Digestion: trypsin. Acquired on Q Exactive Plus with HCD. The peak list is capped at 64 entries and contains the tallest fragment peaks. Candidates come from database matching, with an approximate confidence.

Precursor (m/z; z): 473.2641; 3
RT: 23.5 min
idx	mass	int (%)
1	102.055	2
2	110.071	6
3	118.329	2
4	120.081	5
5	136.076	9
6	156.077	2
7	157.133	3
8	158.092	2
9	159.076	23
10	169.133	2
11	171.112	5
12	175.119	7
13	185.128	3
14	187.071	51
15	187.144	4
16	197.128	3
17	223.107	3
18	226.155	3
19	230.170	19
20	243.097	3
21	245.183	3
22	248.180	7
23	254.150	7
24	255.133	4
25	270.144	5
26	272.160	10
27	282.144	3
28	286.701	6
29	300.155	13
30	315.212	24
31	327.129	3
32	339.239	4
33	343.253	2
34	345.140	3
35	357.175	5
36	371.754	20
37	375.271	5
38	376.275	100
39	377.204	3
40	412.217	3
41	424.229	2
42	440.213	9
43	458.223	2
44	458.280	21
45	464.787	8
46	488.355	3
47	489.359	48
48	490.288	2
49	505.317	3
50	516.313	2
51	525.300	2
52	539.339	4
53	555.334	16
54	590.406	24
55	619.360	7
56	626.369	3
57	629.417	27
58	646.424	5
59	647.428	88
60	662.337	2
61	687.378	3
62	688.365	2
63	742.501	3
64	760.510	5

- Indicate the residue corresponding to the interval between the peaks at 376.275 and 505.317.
  Observed difference: 129.042. Matching residue: glutamate (E). Residue mass: 129.043.

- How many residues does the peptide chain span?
  It has 8 residues.

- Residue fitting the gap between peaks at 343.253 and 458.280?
  Peak-to-peak difference 115.027; matches aspartate (D), residue mass 115.027.

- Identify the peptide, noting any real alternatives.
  {"[TMT6plex]-IDPPM[Oxidation]NEK[TMT6plex]": "very high"}

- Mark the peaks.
  376.275 y1, 458.280 b2, 230.170 cleaved tag, 555.334 b3, 619.360 y3, 505.317 y2, 102.055 immonium E, 343.253 b1

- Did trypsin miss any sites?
  Missed cleavages: none.

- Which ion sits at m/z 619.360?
  The peak at m/z 619.360 is y3: the last 3 residues (NEK), charge 1+.

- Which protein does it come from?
  (Fe-S)-binding protein (DQK91_17340, A0A6P1ZEM3), residues 238 to 245.

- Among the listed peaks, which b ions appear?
  b1, b2 and b3.